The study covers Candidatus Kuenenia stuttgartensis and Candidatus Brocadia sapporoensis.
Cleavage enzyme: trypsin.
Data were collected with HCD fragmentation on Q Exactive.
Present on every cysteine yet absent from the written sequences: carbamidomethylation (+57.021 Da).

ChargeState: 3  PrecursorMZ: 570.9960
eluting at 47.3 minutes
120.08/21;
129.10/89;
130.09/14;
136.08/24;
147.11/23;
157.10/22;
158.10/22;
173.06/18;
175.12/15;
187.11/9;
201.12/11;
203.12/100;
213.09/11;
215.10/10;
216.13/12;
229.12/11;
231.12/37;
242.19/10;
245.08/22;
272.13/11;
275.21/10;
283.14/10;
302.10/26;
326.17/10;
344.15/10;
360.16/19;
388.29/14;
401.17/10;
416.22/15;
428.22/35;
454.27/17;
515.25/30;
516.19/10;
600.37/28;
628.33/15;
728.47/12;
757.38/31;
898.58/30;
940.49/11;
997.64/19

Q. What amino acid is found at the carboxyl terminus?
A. Residue: lysine (K).

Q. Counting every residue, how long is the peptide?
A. 16 amino acid residues.

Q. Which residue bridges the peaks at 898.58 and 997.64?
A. The spacing comes out at 99.06. That corresponds to valine (V), residue mass 99.07.

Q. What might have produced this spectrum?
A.
- VGDEVDVVGIKPDIKK (prob. 0.99)

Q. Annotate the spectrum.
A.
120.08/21 [none];
129.10/89 [a2];
130.09/14 [y1-NH3];
136.08/24 [none];
147.11/23 [y1];
157.10/22 [b2];
158.10/22 [none];
173.06/18 [none];
175.12/15 [none];
187.11/9 [none];
201.12/11 [none];
203.12/100 [none];
213.09/11 [none];
215.10/10 [none];
216.13/12 [none];
229.12/11 [none];
231.12/37 [none];
242.19/10 [none];
245.08/22 [none];
272.13/11 [b3];
275.21/10 [y2];
283.14/10 [none];
302.10/26 [GDE internal];
326.17/10 [PDI internal];
344.15/10 [DEV internal];
360.16/19 [none];
388.29/14 [y3];
401.17/10 [b4];
416.22/15 [none];
428.22/35 [none];
454.27/17 [IKPD internal];
515.25/30 [none];
516.19/10 [none];
600.37/28 [y5];
628.33/15 [none];
728.47/12 [y6];
757.38/31 [none];
898.58/30 [y8];
940.49/11 [none];
997.64/19 [y9]

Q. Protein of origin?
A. Elongation factor Tu (tufA, Q1Q123, Kuenenia stuttgartiensis), residues 244 to 259; the same sequence is also encoded elsewhere (other genes: 1).

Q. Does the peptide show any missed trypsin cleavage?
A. Number missed: 1, directly after K15.